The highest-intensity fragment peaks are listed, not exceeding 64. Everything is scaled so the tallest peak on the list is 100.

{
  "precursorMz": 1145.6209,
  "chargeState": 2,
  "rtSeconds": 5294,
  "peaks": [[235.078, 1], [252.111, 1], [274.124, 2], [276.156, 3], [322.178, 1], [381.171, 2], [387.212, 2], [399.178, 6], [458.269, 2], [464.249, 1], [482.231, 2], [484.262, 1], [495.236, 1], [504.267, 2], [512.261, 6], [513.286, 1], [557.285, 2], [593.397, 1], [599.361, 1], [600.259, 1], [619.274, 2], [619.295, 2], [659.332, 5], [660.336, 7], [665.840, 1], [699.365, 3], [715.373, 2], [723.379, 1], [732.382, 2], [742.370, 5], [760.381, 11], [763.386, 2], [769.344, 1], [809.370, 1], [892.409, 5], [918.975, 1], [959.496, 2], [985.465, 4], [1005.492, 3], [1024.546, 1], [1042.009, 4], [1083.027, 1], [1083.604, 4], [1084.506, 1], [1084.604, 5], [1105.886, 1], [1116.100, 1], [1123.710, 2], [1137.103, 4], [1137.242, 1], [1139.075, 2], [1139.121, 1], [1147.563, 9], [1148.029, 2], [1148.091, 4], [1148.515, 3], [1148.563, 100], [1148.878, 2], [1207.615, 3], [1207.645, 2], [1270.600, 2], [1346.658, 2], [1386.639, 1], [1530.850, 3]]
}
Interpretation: NHFLFTPLLPSTTVGTLEFR, 90%
Modified residues: none
Chemical formula: C108H164N26O29
Share of listed intensity explained: 20%
Order not fixed by the main ion series: N1-H2, P7-L9, P10-R20
Assigned peaks:
- b2-NH3, 235.08
- b2, 252.11
- b3-H2O, 381.17
- b3, 399.18
- b4-NH3, 495.24
- b4, 512.26
- b5, 659.33
- a6, 732.38
- b6-H2O, 742.37
- b6, 760.38
- b9, 1083.60
- prec-NH3^2, 1137.10
- y11, 1207.65
- y14, 1530.85

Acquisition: The sample material stems from Adineta vaga. Conditions of this sample: material: whole animal soluble protein extract. Proteolysis was carried out with trypsin. These spectra were measured on timsTOF Pro.